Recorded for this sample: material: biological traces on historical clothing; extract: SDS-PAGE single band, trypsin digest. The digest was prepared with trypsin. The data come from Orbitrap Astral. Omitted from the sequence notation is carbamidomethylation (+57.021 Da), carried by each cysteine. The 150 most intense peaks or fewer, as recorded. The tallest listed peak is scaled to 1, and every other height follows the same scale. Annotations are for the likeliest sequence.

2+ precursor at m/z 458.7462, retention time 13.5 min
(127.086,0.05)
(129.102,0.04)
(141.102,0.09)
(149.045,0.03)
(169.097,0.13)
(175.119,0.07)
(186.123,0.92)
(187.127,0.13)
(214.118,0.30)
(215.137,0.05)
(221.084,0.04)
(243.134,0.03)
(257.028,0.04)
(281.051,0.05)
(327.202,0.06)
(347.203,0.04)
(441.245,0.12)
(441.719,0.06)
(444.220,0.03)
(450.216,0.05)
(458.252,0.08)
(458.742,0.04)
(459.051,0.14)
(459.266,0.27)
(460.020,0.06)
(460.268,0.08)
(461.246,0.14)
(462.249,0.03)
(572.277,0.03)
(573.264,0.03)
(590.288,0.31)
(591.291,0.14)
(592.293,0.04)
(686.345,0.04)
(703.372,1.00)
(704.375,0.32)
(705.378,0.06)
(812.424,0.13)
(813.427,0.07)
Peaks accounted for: 175.119: y1 | 347.203: y3 | 461.246: y4 | 590.288: y5 | 703.372: y6 | 214.118: b2 | 327.202: b3 | 444.220: y4-NH3 | 572.277: y5-H2O | 573.264: y5-NH3 | 686.345: y6-NH3 | 186.123: a2 | 458.742: prec++ | 215.137: int. LE-CO | 243.134: int. LE | 187.127: a2 M+1 | 462.249: y4 M+1 | 591.291: y5 M+1 | 592.293: y5 M+2 | 704.375: y6 M+1 | 705.378: y6 M+2
Possible identities:
- NVLENTAR (high, 99%)
PTMs: none | Chemical formula: C37H65N13O14 | Theoretical neutral mass: 915.4774 Da | Matched intensity: 71% | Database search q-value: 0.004 | Measured neutral mass: 915.478 Da | Residues the ladder does not order: N1-V2, T6-A7